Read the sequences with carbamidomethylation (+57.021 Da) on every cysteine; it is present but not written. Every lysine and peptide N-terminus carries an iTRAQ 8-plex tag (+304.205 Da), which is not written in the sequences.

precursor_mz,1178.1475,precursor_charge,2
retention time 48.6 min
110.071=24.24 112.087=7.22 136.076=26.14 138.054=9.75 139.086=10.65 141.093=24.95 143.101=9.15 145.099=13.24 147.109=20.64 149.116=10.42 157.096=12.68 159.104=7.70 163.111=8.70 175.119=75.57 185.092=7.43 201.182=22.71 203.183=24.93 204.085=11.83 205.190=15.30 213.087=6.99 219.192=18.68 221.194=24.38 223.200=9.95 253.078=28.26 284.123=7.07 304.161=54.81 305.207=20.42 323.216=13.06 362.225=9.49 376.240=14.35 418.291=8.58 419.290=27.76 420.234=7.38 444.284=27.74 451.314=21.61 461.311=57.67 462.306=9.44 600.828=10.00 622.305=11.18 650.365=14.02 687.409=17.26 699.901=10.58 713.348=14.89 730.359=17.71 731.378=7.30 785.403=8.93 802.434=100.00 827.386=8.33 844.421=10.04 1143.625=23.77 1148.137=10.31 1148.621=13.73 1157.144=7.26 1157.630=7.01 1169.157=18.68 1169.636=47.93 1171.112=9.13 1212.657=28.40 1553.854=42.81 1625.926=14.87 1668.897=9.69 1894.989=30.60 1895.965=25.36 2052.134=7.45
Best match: RPEDVLEGVVLNPSLEER
Certainty: 99%
PTMs: only the fixed ones
Calculated monoisotopic mass: 2354.2748 Da
Intensity explained: 52%
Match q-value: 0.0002
Order not shown by the fragments: P2-E3, V5-E7, G8-V9, P13-E16
Assigned peaks: 175.119 [y(1) +R] | 304.161 [y(2) +E] | 730.359 [y(6)] | 844.421 [y(7) +N] | 1212.657 [y(11)] | 1553.854 [y(14) +VLE] | 1668.897 [y(15) +D] | 1894.989 [y(17) +PE] | 461.311 [b(1) +R] | 687.409 [b(3) +PE] | 802.434 [b(4) +D] | 1143.625 [b(7) +VLE] | 650.365 [b(9) 2+ +GV] | 699.901 [b(10) 2+ +V] | 1625.926 [b(12) +LN] | 2052.134 [b(16)] | 713.348 [y(6)-NH3] | 827.386 [y(7)-NH3] | 785.403 [b(4)-NH3] | 1169.157 [parent-H2O 2+] | 1169.636 [parent-NH3 2+] | 157.096 [internal GV] | 185.092 [internal PS] | 112.087 [immonium R-NH3]

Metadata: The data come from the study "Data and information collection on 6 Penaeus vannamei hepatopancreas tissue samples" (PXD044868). The sample derives from Penaeus vannamei. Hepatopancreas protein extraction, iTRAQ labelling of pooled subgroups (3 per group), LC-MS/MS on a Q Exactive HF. The sample: material: hepatopancreas; treatment: white spot syndrome virus infection; time: 12 h post infection. Enzymatic digestion was performed using trypsin. Instrument = Q Exactive HF.